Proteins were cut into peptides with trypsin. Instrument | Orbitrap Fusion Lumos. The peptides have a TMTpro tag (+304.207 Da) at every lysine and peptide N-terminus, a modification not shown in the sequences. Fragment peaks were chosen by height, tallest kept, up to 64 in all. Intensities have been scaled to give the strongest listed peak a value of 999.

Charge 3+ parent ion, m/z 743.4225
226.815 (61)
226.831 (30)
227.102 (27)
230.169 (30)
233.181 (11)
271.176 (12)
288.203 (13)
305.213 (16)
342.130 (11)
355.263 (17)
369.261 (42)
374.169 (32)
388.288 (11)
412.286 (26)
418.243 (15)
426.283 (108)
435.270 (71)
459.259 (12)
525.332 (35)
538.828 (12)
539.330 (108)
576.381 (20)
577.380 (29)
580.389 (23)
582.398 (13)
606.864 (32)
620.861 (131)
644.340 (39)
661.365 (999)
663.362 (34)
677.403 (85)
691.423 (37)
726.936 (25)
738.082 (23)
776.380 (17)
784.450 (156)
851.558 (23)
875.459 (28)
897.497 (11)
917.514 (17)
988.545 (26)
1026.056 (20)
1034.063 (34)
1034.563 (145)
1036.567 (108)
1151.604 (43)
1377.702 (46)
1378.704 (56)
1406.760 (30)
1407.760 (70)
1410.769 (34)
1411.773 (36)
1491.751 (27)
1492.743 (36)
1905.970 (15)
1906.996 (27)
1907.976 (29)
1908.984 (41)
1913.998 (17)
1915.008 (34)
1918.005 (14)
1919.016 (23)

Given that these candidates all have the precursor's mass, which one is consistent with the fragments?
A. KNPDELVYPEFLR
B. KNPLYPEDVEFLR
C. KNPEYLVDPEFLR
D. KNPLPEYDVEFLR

C, which is KNPEYLVDPEFLR. In terms of matched b and y ions, the counts are 11 for A, 8 for B, 17 for C and 8 for D.

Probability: 99%
Identified fragments: [(227.102, "internal PE"), (271.176, "y2-NH3"), (288.203, "y2"), (305.213, "tag ion"), (342.130, "internal DPE"), (369.261, "b1^2"), (374.169, "internal PEF"), (418.243, "y3-NH3"), (426.283, "b2^2"), (435.270, "y3"), (539.330, "b4^2"), (620.861, "b5^2"), (644.340, "y5-NH3"), (661.365, "y5"), (677.403, "b6^2"), (726.936, "b7^2"), (784.450, "b8^2"), (851.558, "b2"), (875.459, "y7"), (897.497, "b10^2"), (988.545, "y8"), (1151.604, "y9"), (1377.702, "y11"), (1378.704, "y11 13C"), (1491.751, "y12"), (1492.743, "y12 13C")]